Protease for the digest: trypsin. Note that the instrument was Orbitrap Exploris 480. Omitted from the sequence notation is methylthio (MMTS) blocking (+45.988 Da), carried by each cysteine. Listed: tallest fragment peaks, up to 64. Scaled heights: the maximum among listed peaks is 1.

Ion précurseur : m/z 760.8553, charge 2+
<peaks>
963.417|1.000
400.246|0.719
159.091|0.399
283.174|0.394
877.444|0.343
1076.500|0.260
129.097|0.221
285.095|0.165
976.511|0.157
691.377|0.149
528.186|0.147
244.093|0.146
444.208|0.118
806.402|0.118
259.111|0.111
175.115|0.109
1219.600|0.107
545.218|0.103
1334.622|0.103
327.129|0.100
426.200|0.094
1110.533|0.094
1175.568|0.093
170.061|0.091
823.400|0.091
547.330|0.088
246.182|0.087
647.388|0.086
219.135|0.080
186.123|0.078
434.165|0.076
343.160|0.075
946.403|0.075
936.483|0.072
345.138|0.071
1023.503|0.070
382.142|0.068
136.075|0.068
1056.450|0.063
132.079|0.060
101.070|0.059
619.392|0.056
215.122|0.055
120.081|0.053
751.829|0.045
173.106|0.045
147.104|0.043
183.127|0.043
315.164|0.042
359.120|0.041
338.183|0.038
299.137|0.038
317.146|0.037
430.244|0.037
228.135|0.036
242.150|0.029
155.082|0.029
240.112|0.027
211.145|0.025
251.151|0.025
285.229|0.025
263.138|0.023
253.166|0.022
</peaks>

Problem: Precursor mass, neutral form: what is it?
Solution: Using (m/z − 1.00728) × 2, the mass is 1519.696 Da.

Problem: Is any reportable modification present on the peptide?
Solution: None to report.

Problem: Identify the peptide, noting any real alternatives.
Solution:
1. WDDQVADGSFPGKV 99%

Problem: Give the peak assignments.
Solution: {"imm Q": 101.070, "imm F": 120.081, "imm W": 159.091, "internal ADG": 244.093, "y2+": 246.182, "internal DQV": 343.160, "internal DDQ": 359.120, "internal FPGK": 430.244, "y5+": 547.330, "y7+": 691.377, "y8+": 806.402, "y9+": 877.444, "y10+": 976.511, "y12+": 1219.600, "y13+": 1334.622}

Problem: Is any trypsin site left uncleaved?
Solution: 1, C-terminal to K13.

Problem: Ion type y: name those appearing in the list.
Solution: y2, y5, y7, y8, y9, y10, y12 and y13.